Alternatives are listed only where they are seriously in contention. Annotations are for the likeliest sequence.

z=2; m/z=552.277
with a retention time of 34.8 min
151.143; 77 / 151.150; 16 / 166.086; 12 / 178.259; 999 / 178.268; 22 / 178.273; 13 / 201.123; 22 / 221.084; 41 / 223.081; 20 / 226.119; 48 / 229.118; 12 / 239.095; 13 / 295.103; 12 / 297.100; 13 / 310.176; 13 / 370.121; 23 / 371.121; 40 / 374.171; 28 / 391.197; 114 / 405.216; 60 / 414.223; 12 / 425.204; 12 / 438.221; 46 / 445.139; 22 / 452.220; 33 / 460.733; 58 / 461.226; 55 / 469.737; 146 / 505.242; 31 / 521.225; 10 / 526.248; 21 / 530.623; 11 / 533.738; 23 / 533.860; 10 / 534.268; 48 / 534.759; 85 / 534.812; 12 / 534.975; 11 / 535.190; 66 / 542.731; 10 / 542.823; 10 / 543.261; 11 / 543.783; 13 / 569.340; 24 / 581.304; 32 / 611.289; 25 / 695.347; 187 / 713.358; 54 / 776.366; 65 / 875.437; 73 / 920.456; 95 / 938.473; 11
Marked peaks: 166.086 y1 +F, 391.197 y3 +PQ, 505.242 y4 +N, 776.366 y6 +DR, 875.437 y7 +V, 438.221 y7(2+), 229.118 b2 +EV, 713.358 b6, 938.473 b8 +PQ, 469.737 b8(2+), 374.171 y3-NH3, 310.176 b3-H2O, 425.204 b4-H2O, 581.304 b5-H2O, 695.347 b6-H2O, 920.456 b8-H2O, 460.733 b8-H2O(2+), 461.226 b8-NH3(2+), 201.123 a2
Rank 1: EVVDRNPQF (prob. 99%)
Explained intensity: 37% | Bond coverage: 5 of 8 | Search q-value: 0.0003 | Protein's organism: Homo sapiens | Observed mass: 1102.539 Da | Stretches of unproven order: E1-V2, D4-R5, P7-Q8

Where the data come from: Organism(s): Homo sapiens. The sample: material: brain tumor tissue; clinical group: medulloblastoma; extract: HLA class I immunoprecipitation (W6/32). Enzyme field: none; sample not digested. Precursors were fragmented using CID; instrument: Orbitrap Fusion Lumos.